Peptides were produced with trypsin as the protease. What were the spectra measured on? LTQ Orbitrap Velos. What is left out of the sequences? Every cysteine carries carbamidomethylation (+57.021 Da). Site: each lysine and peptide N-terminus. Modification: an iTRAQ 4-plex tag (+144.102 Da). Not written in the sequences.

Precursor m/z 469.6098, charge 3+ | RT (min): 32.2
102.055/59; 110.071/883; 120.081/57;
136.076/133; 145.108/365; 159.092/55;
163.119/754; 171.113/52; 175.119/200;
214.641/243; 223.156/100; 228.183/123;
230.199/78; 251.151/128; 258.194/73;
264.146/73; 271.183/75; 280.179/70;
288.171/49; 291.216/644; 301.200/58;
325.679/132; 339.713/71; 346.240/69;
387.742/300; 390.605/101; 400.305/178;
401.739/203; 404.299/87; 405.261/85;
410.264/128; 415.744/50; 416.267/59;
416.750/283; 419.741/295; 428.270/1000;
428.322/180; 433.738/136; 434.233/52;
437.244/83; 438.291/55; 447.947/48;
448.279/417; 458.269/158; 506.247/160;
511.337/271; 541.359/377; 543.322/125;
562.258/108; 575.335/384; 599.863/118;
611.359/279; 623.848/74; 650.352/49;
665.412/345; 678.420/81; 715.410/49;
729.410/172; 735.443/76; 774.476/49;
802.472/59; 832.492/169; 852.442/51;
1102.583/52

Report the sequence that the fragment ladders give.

Precursor: m/z 469.6098; charge: 3+; neutral mass: 1405.808 Da.

Stepping through the y ions from the C-terminus, beginning from water plus a proton (19.018):
y1 291.216: +272.198 = K(+144.10)
y2 428.270: +137.054 = H
y3 541.359: +113.089 = L/I
y4 678.420: +137.061 = H
y5 735.443: +57.023 = G
y6 832.492: +97.049 = P
The last y ion falls 574.32 short of MH+, which corresponds to a gap that this step does not resolve

b ladder, read from the N-terminal end, beginning with a proton (1.007):
b1 258.194: +257.187 = L/I with the terminal +144.10
b 575.335: +317.141 = a gap that this step does not resolve
b 729.410: +154.075 = perhaps G + P (order unknown)

What the steps support is L{317.141}PGHLHK; they leave the rest open. I and L are not distinguished.

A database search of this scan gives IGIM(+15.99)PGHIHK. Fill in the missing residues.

GIM(+15.99) weighs 317.141, for the gap of 317.141.
Its calculated mass is 1405.811 Da, and the precursor gives 1405.808.

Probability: 99%
What each peak is:
Imm-H	110.071
tag ion	145.108
int. GI	171.113
y2^2	214.641
int. HI-CO	223.156
a1	230.199
int. HI	251.151
b1	258.194
y3^2	271.183
y1	291.216
y4^2	339.713
a3	400.305
y2-H2O	410.264
y6^2	416.750
y2	428.270
b7^2	433.738
b7^2 isotope	434.233
parent-CH4SO^3	448.279
b4-CH4SO	511.337
y3	541.359
b4	575.335
b6-CH4SO	665.412
y4	678.420
b6	729.410
y5	735.443
b7-CH4SO	802.472
y6	832.492